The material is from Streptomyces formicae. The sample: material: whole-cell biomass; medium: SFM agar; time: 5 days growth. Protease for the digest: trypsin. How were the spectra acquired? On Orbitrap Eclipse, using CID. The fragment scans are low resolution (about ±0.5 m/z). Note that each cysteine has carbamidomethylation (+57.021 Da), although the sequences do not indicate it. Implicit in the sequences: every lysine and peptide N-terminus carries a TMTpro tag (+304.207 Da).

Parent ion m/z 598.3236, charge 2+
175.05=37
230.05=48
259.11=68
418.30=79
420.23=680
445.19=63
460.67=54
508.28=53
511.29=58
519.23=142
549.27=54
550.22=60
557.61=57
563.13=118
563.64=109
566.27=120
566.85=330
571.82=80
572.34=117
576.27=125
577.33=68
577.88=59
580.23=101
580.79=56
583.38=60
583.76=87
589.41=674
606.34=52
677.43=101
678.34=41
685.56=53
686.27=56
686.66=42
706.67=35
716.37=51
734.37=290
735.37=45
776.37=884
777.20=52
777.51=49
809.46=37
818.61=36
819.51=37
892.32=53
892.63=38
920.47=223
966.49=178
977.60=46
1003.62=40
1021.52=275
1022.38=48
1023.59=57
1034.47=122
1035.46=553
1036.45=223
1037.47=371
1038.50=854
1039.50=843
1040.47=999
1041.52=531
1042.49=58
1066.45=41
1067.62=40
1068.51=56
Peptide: DVSQWTR (very high)
PTMs: only the fixed ones
Molecular formula: C46[13C]7H83N13[15N]2O16
Precursor error: +0.7 ppm
Matched intensity: 35%
Backbone bonds with an ion: 6 of 6
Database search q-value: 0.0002
Protein match: Catalase (KY5_5332, A0A291QEX1)
Species: Streptomyces formicae
Neutral mass: 1194.633 Da
Residues the ladder does not order: none
Labelled peaks:
  175.05 y1
  259.11 y2-NH3
  420.23 b1
  445.19 y3-NH3
  519.23 b2
  572.34 y4-H2O
  589.41 precursor-H2O²⁺
  606.34 b3
  677.43 y5
  678.34 y5 M+1
  716.37 b4-H2O
  734.37 b4
  735.37 b4 M+1
  776.37 y6
  777.20 y6 M+1
  920.47 b5
  1003.62 b6-H2O
  1021.52 b6
  1022.38 b6 M+1